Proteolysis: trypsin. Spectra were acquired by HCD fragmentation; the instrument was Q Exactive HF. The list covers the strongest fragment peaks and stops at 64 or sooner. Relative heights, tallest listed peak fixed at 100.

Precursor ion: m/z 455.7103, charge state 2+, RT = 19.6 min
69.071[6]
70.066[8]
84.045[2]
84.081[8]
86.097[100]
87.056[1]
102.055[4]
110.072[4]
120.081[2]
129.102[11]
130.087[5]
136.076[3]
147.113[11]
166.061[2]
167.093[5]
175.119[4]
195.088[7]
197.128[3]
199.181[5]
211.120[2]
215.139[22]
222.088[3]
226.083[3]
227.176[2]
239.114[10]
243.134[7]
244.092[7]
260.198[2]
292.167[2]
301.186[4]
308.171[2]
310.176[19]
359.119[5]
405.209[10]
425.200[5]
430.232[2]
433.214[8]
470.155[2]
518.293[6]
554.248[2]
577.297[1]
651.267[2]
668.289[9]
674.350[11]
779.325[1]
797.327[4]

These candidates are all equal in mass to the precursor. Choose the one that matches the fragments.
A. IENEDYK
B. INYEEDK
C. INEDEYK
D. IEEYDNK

Answer: A (IENEDYK). How many b and y ions match? 7 for A, 2 for B, 4 for C and 4 for D.

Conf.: confident
Peak labels:
147.113	y1 +K
310.176	y2 +Y
425.200	y3 +D
554.248	y4 +E
668.289	y5 +N
797.327	y6 +E
243.134	b2 +IE
129.102	y1-H2O
130.087	y1-NH3
292.167	y2-H2O
651.267	y5-NH3
779.325	y6-H2O
215.139	a2
226.083	EN-H2O internal
244.092	EN internal
359.119	NED internal
84.045	immonium E-H2O
84.081	immonium K-NH3
86.097	immonium L/I
87.056	immonium N
102.055	immonium E
136.076	immonium Y